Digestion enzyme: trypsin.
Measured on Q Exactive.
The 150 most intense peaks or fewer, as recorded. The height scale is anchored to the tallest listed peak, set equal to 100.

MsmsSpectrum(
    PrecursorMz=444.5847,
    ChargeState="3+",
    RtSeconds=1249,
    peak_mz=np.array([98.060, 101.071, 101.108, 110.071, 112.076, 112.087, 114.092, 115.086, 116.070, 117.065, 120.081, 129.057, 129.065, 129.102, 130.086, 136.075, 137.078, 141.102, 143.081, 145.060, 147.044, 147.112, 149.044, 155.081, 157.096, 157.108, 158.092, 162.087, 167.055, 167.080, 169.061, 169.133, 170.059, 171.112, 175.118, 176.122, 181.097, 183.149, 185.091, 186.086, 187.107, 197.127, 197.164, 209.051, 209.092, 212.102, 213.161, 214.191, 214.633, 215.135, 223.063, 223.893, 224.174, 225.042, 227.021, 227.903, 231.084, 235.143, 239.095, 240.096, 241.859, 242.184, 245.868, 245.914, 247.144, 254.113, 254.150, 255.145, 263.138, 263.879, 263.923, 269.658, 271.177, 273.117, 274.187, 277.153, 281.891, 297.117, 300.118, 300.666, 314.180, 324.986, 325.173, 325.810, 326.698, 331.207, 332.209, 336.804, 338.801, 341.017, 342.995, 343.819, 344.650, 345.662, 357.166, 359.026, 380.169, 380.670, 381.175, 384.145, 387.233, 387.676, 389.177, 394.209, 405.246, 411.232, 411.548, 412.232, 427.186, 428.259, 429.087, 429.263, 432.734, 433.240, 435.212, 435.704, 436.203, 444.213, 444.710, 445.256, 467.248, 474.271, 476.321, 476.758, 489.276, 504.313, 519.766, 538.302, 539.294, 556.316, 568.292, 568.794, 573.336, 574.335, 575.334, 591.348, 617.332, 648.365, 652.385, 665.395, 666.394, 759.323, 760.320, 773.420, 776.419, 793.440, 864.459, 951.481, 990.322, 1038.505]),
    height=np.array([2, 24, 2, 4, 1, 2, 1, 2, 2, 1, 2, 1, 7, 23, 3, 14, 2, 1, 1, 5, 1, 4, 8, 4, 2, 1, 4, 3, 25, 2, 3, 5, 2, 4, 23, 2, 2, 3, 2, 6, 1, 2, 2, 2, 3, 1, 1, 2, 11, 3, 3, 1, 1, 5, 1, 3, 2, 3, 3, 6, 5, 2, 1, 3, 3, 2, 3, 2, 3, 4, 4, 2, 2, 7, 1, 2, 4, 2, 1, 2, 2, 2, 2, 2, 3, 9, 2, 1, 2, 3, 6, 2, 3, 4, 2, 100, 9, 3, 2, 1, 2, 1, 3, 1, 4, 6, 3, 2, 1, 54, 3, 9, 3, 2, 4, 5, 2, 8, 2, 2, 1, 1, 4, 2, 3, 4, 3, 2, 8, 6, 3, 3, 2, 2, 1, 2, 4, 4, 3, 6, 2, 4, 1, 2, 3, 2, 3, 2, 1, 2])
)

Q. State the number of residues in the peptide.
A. 12 residues.

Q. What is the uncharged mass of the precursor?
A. It comes to 1330.732 Da, via (m/z − 1.00728) × 3.

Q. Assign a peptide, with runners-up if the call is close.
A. KIYVSGQQPGVR (almost certain, 99%)

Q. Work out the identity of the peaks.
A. imm. Q (101.071); a1 (101.108); imm. R-NH3 (112.087); imm. Y (136.075); imm. Y 13C (137.078); y1-H2O (157.108); y1-NH3 (158.092); y1 (175.118); y1 13C (176.122); a2 (214.191); y4^2+ (214.633); y4^2+ 13C (215.135); b2-H2O (224.174); b2 (242.184); internal PGV (254.150); internal SGQ (273.117); y2 (274.187); y3-NH3 (314.180); y3 (331.207); y3 13C (332.209); b3-H2O (387.233); b3 (405.246); y4-NH3 (411.232); y4-NH3 13C (412.232); y4 (428.259); y4 13C (429.263); a4 (476.321); b4 (504.313); y5-NH3 (539.294); y5 (556.316); b5-H2O (573.336); b5-H2O 13C (574.335); b5-H2O 13C2 (575.334); b5 (591.348); b6 (648.365); b7 (776.419)

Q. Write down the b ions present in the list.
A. b2, b3, b4, b5, b6 and b7.

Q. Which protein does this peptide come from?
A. Phosphomethylpyrimidine synthase (thiC, A0A0K2G9W3), residues 32 to 43.

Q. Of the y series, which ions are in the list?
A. y1, y2, y3, y4 and y5.

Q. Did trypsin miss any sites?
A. 1: after K1.